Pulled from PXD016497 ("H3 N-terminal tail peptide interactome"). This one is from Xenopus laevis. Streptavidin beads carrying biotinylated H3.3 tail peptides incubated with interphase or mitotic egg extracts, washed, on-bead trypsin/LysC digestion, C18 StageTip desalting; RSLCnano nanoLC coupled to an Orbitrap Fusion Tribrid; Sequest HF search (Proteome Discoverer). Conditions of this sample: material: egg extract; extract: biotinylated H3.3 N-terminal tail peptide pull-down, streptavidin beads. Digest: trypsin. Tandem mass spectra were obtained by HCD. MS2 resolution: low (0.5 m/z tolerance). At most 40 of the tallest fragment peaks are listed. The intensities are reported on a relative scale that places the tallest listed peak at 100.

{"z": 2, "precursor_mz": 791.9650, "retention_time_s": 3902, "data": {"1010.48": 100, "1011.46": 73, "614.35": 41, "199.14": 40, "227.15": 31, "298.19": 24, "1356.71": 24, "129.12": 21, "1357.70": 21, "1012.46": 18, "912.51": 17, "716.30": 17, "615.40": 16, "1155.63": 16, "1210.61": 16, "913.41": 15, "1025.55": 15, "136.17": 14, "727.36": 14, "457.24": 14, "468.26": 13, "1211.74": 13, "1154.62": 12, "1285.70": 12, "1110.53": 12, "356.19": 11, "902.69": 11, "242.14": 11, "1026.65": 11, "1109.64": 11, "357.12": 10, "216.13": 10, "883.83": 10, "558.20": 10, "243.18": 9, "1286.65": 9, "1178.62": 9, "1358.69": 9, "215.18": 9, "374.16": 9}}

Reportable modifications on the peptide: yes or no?
No, none to report.

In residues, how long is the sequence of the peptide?
14 amino acid residues.

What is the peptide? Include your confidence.
IIAMELNALPELKK - very strong, 99%

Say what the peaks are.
[(614.35, "y5"), (199.14, "a2"), (227.15, "b2"), (298.19, "b3"), (1356.71, "y12"), (129.12, "y1-H2O"), (1357.70, "y12 M+1"), (912.51, "y8"), (615.40, "y5 M+1"), (1025.55, "y9"), (727.36, "y6"), (457.24, "y8^2+"), (1154.62, "y10"), (1285.70, "y11"), (1026.65, "y9 M+1"), (558.20, "b5"), (1286.65, "y11 M+1"), (1178.62, "b11-NH3")]

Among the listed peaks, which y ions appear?
y5, y6, y8, y9, y10, y11 and y12.

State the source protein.
Leucine--tRNA ligase, cytoplasmic (lars1.L, Q6AX83), residues 973 to 986.

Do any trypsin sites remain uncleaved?
Number missed: 1, directly after K13.

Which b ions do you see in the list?
b2, b3 and b5.